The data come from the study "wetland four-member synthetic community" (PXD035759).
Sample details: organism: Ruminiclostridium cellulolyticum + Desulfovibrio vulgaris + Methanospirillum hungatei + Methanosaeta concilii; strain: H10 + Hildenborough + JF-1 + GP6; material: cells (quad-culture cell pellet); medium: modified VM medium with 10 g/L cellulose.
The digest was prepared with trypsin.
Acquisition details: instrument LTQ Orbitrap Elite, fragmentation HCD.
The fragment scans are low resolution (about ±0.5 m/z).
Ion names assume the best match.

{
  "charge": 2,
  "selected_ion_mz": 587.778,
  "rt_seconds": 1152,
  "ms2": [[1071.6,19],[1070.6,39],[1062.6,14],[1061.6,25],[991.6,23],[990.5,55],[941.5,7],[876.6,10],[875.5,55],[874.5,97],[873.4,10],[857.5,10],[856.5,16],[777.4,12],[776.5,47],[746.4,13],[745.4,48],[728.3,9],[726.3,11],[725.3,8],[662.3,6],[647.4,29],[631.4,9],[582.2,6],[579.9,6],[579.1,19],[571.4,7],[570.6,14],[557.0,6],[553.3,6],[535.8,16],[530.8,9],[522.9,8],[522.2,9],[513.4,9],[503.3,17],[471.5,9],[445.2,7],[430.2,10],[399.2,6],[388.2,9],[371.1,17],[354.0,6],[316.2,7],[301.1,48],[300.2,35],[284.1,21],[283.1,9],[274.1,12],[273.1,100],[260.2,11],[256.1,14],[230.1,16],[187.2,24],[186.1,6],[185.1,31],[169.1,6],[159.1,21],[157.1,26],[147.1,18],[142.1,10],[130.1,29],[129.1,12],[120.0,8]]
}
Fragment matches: y1 +K = 147.1; y2 +L = 260.2; y3 +Q = 388.2; y4 +D = 503.3; y5 +Q = 631.4; y5(2+) = 316.2; y6 +N = 745.4; y7 +E = 874.5; y8(2+) +W = 530.8; b2 +NW = 301.1; b3 +E = 430.2; y1-18 = 129.1; y1-17 = 130.1; y7-18 = 856.5; b2-18 = 283.1; b2-17 = 284.1; a2 = 273.1; precursor-18(2+) = 579.1; imm(W) = 159.1; y6 iso1 = 746.4; y7 iso1 = 875.5
Leading candidate: NWENQDQLK, very high
Modifications: none
Formula: C50H75N15O18
Calculated monoisotopic mass: 1173.5415 Da
Intensity explained: 47%
Bond coverage: 8 of 8
Source protein: Extracellular solute-binding protein family 1 (Ccel_2112, B8I424)
Residues: 67-75
Organism: Ruminiclostridium cellulolyticum
Observed mass: 1173.541 Da
Specificity: one end was not made by the enzyme
Residues whose order the peaks leave open: none